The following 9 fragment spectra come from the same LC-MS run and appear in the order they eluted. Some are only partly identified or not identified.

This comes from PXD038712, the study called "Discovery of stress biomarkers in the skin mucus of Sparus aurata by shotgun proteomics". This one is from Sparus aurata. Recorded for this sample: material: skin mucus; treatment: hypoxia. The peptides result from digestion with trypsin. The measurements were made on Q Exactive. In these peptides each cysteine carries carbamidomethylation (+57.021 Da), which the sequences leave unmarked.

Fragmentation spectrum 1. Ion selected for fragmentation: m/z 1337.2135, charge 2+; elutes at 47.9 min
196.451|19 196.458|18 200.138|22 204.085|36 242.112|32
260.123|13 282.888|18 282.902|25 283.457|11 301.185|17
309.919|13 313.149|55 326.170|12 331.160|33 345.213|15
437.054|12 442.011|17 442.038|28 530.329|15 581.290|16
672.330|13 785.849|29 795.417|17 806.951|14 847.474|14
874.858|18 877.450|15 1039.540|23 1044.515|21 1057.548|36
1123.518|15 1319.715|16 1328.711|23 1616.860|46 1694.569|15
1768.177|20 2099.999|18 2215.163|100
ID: GTTAKPVETTAPEATTLTVETTKPTK [0.60]; alternatively none of these [0.40]
Fragment annotation: 2215.163 -> y21; 313.149 -> b4-H2O; 1616.860 -> y15; 1057.548 -> b11; 331.160 -> b4; 242.112 -> b3-H2O; 1039.540 -> b11-H2O; 200.138 -> internal AK; 301.185 -> internal TAK; 345.213 -> y3; 877.450 -> b18-NH3 2+; 260.123 -> b3; 326.170 -> internal PVE

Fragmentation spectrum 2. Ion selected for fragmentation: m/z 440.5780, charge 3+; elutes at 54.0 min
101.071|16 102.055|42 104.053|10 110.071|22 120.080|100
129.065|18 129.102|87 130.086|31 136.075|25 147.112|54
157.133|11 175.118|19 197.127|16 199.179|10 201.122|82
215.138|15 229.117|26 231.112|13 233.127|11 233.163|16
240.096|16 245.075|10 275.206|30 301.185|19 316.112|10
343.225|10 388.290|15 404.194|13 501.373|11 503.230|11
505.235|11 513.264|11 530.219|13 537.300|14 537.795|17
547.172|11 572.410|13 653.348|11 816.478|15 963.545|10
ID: VEQFDEALIKK [0.99]
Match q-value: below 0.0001
Fragment annotation: 120.080 -> Imm-F; 129.102 -> y1-H2O; 201.122 -> a2; 147.112 -> y1; 102.055 -> Imm-E; 130.086 -> y1-NH3; 275.206 -> y2; 229.117 -> b2; 537.795 -> y9-NH3 2+; 101.071 -> Imm-Q; 816.478 -> y7; 388.290 -> y3; 537.300 -> y9-H2O 2+; 572.410 -> y5; 501.373 -> y4; 245.075 -> internal DE; 963.545 -> y8; 316.112 -> internal DEA

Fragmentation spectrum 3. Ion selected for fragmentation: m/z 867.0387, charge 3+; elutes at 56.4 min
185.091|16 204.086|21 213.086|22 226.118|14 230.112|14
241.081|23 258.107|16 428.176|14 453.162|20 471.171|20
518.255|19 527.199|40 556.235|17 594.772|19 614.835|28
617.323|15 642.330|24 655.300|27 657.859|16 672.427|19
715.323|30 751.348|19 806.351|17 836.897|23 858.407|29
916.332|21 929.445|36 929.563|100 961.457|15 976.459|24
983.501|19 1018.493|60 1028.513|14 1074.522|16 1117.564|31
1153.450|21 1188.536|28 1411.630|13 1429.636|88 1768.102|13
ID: QEETMADEHVPGSPDGIENTEGEK [0.60]; alternatively none of these [0.40]
Fragment annotation: 1429.636 -> y14; 527.199 -> b9-H2O 2+; 715.323 -> y14 2+; 1188.536 -> y11; 976.459 -> y9; 241.081 -> b2-NH3; 1153.450 -> b10-NH3; 916.332 -> b8-H2O; 471.171 -> b4-NH3; 594.772 -> y11 2+; 806.351 -> y7; 258.107 -> b2; 230.112 -> a2; 1411.630 -> y14-H2O

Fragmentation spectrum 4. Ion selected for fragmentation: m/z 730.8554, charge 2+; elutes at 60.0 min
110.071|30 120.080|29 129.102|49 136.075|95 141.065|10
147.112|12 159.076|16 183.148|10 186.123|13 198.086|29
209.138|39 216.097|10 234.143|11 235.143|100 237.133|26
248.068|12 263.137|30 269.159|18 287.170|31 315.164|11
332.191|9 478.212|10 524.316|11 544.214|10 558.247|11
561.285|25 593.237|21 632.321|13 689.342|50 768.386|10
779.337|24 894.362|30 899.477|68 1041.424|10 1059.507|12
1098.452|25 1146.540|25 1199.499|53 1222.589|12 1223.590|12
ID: GTGVSCPIGAGKDEL [0.99]
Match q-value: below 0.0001
Fragment annotation: 899.477 -> y9; 689.342 -> y7; 287.170 -> a4; 198.086 -> b3-H2O; 1146.540 -> y11; 561.285 -> y5; 159.076 -> b2; 632.321 -> y6; 1059.507 -> y10; 315.164 -> b4; 524.316 -> internal PIGAGK; 544.214 -> b6-H2O; 141.065 -> b2-H2O; 216.097 -> b3
Looks chimeric with: YVTGFDSVDDESK (2+), giving 147.112 -> y1; 234.143 -> y2; 263.137 -> b2; 478.212 -> y4; 593.237 -> y5; 779.337 -> y7; 894.362 -> y8; 1041.424 -> y9; 1098.452 -> y10; 1199.499 -> y11

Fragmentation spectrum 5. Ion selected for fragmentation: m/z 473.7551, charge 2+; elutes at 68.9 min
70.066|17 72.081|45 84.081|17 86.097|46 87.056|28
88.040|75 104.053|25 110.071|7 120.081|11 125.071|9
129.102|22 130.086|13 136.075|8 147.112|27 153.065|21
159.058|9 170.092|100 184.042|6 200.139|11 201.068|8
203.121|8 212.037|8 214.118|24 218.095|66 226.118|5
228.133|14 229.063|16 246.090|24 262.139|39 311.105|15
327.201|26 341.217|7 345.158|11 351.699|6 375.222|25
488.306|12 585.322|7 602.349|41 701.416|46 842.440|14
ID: NMVNLLDK [0.99]
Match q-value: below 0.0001
Fragment annotation: 88.040 -> Imm-D; 218.095 -> a2; 701.416 -> y6; 86.097 -> Imm-L/I; 72.081 -> Imm-V; 602.349 -> y5; 262.139 -> y2; 87.056 -> a1; 147.112 -> y1; 327.201 -> internal VNL; 104.053 -> Imm-M; 375.222 -> y3; 246.090 -> b2; 214.118 -> internal VN; 129.102 -> y1-H2O; 84.081 -> Imm-K-NH3; 229.063 -> b2-NH3; 228.133 -> internal NL; 130.086 -> y1-NH3; 488.306 -> y4; 345.158 -> b3; 200.139 -> internal NL-CO; 585.322 -> y5-NH3; 341.217 -> internal NLL

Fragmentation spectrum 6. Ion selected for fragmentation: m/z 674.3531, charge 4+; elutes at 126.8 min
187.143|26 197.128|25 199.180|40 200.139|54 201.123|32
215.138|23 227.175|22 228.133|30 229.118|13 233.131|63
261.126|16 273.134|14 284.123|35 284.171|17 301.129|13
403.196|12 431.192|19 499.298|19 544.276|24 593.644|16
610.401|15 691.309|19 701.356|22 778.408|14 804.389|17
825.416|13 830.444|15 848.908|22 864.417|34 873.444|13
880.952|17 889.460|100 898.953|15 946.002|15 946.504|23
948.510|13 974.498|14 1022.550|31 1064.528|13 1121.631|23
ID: M(ox)IPADFLIPAQSQHPIRDNLHHK [0.60]; alternatively none of these [0.40]
Fragment annotation: 889.460 -> y15 2+; 233.131 -> a2; 284.123 -> internal PAD; 197.128 -> b2-CH4SO; 544.276 -> internal PADFL; 946.504 -> y16 2+ M+1; 431.192 -> internal PADF; 691.309 -> b6; 804.389 -> b7; 880.952 -> y15-NH3 2+; 284.171 -> y2; 261.126 -> b2; 946.002 -> y16 2+

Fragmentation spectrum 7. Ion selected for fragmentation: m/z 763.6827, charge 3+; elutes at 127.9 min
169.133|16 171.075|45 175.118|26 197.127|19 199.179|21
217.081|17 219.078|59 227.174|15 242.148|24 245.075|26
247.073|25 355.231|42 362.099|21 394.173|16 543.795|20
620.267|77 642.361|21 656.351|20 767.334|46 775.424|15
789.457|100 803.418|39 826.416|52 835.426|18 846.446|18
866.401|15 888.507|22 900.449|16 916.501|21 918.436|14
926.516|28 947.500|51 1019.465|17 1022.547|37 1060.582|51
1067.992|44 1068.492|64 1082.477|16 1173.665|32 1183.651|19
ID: DMDEEEEDLSGLHPGALLYR [0.90]
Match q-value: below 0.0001
Fragment annotation: 789.457 -> y7; 219.078 -> a2; 826.416 -> y15-H2O 2+; 355.231 -> internal GALL; 926.516 -> y8; 175.118 -> y1; 247.073 -> b2; 242.148 -> internal GAL; 362.099 -> b3; 1183.651 -> y11; 835.426 -> y15 2+
Looks chimeric with: NLLQHGYPVIATDVFPESCK (3+), giving 394.173 -> y3; 620.267 -> y5; 767.334 -> y6; 866.401 -> y7; 1082.477 -> y9

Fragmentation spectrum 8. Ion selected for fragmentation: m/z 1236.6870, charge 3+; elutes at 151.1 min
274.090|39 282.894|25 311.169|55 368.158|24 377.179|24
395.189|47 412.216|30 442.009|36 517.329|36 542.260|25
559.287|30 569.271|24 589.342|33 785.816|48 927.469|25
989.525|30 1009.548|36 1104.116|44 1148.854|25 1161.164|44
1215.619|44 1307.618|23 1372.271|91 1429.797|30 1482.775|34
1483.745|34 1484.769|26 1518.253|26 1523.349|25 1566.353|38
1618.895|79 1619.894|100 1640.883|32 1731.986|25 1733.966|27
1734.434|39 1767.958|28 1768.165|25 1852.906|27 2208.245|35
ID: QISTFSSVDPNVILPLHQLPSLQAIYTLDAVISK [0.90]
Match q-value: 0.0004
Fragment annotation: 1619.894 -> y15 M+1; 1372.271 -> y25 2+; 1618.895 -> y15; 311.169 -> b3-H2O; 1104.116 -> y20 2+; 1566.353 -> y29 2+; 1009.548 -> y9; 517.329 -> y5; 1483.745 -> b14-H2O; 589.342 -> internal PLHQL; 559.287 -> b5-H2O; 412.216 -> b4-H2O; 1429.797 -> y26 2+; 1484.769 -> b14-NH3; 1731.986 -> y16

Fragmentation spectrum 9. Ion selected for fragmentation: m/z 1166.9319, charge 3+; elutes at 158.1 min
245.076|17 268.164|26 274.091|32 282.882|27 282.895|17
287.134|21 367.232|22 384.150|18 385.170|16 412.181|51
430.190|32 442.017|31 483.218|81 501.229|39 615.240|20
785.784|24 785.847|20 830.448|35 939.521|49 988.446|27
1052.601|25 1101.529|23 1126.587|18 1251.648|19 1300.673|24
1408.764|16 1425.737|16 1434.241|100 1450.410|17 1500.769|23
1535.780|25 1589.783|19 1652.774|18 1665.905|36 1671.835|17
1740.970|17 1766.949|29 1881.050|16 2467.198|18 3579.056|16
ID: DVNTAMPAVVCGFQELTGSLQDLLTQALEHIK [0.90]
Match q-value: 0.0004
Fragment annotation: 1434.241 -> y26 2+; 483.218 -> b5-H2O; 412.181 -> b4-H2O; 939.521 -> y8; 501.229 -> b5; 1665.905 -> y15; 430.190 -> b4; 1766.949 -> y16; 268.164 -> internal PAV; 1052.601 -> y9; 1300.673 -> y23 2+; 367.232 -> internal PAVV; 287.134 -> internal NTA; 615.240 -> b6-NH3; 1425.737 -> y26-NH3 2+; 1408.764 -> y12